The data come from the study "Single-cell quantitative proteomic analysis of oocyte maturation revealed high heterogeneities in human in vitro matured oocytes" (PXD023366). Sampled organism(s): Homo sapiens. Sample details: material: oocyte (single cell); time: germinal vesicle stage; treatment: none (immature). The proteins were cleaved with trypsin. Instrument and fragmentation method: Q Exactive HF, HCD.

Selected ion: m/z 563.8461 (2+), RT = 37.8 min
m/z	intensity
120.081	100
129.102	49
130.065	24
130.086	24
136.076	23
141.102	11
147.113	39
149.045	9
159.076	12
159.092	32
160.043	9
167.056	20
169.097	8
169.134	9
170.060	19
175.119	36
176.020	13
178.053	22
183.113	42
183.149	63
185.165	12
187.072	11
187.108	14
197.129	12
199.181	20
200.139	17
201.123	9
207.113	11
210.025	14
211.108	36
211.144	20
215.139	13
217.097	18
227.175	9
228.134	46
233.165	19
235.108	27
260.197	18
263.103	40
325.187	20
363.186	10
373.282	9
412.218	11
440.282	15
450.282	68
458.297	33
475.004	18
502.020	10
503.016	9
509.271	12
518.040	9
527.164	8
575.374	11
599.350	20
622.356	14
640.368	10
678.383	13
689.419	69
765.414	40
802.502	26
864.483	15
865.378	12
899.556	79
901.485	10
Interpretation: LNPINTTLLK (99%)
PTMs: none
Calculated monoisotopic mass: 1125.6758 Da
Cleavages seen: 7 of 9
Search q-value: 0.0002
From protein: Protein NDRG3 (NDRG3, Q9UGV2)
Location: 277-286
Observed mass: 1125.678 Da
Order not fixed by the main ion series: L1-N2
Peak assignments:
- 147.113: y1
- 260.197: y2
- 373.282: y3
- 575.374: y5
- 689.419: y6
- 802.502: y7
- 899.556: y8
- 450.282: y8++
- 228.134: b2
- 325.187: b3
- 129.102: y1-H2O
- 130.086: y1-NH3
- 211.108: b2-NH3
- 200.139: a2
- 640.368: internal PINTTL
Likely also present: FDVSGYPTIK, charge 2, m/z 563.79; its peaks: b2 263.103, y4 458.297, y6 678.383, y7 765.414, y8 864.483